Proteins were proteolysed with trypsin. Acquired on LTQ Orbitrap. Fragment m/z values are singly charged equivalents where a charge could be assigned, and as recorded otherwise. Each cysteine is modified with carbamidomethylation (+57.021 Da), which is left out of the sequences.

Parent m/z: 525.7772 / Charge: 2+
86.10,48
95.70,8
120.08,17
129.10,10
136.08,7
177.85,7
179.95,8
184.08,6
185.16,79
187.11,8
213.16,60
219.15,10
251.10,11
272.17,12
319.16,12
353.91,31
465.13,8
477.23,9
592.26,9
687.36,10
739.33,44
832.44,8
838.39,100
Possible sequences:
* LVVFDSADGK (prob. 0.99)
Formula: C47H75N11O16 | Theoretical neutral mass: 1049.5393 Da | Mass error: +0.5 ppm | Share of listed intensity explained: 76% | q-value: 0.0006 | Protein's organism: Treponema denticola
Interpreted peaks: y3 at 319.16; y5 at 477.23; y6 at 592.26; y7 at 739.33; y8 at 838.39; b2 at 213.16; y1-H2O at 129.10; y2-NH3 at 187.11; a2 at 185.16; immonium L/I at 86.10; immonium F at 120.08